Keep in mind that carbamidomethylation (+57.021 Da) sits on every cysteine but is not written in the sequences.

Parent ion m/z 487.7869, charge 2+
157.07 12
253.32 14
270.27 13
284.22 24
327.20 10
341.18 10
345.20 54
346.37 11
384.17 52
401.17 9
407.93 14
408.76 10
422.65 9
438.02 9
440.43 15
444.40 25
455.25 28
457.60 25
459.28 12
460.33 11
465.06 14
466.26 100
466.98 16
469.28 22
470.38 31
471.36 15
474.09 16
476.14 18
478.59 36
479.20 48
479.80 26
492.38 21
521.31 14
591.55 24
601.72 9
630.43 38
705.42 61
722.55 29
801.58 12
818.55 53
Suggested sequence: (+43.01)-ILNVFPTK
Confidence in the match: high
Modifications: carbamylation on the N-terminus | Monoisotopic mass: 973.5597 Da | Mass error: -0.4 ppm | Intensity explained: 39% | Cleavages seen: 5 of 7 | From protein: PTS system glucose-specific EIICBA component (ptsG, P20166) | Residues: 597-604 | Protein's organism: Bacillus subtilis | Neutral mass: 973.559 Da
Matched peaks: {"345.20": "y3", "492.38": "y4", "591.55": "y5", "705.42": "y6", "818.55": "y7", "157.07": "b1", "270.27": "b2", "384.17": "b3", "630.43": "b5", "479.20": "p-H2O²⁺"}

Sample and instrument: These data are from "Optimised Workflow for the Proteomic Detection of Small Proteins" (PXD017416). Source organism: Bacillus subtilis subsp. subtilis str. 168. Experimental condition: strain: 168 trp+; material: cells; extract: Lys-C digest; method: LTQ Orbitrap Elite, CID. How were the ions fragmented? By CID. MS2 resolution: low (0.5 m/z tolerance).